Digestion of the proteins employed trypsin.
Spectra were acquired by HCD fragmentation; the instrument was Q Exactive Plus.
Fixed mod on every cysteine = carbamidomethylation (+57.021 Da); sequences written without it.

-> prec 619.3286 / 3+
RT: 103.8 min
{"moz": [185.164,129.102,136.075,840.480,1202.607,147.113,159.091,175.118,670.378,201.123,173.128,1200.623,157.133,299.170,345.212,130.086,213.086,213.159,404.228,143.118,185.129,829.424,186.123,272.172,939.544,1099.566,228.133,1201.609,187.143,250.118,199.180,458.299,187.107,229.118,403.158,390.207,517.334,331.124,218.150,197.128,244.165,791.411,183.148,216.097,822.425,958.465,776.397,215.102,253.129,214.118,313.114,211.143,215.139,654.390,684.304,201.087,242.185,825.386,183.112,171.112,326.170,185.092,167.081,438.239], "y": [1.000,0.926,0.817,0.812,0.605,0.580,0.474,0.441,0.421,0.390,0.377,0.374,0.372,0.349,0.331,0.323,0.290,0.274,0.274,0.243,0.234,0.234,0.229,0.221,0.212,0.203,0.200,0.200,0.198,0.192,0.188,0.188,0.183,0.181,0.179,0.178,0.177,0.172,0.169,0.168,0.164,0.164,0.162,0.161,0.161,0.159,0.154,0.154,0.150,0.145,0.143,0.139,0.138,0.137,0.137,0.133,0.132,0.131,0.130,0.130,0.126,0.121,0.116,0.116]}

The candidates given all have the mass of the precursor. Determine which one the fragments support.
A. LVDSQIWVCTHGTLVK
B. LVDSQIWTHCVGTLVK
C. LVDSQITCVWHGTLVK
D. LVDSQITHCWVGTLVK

Candidate C.

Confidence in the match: high
Fragment assignments:
129.102,y1-H2O
130.086,y1-NH3
147.113,y1
159.091,imm W
185.164,a2
213.159,b2
313.114,internal DSQ-H2O
331.124,internal DSQ
517.334,y5
654.390,y6
822.425,y14++
840.480,y7
939.544,y8
1099.566,y9
1200.623,y10
1202.607,b10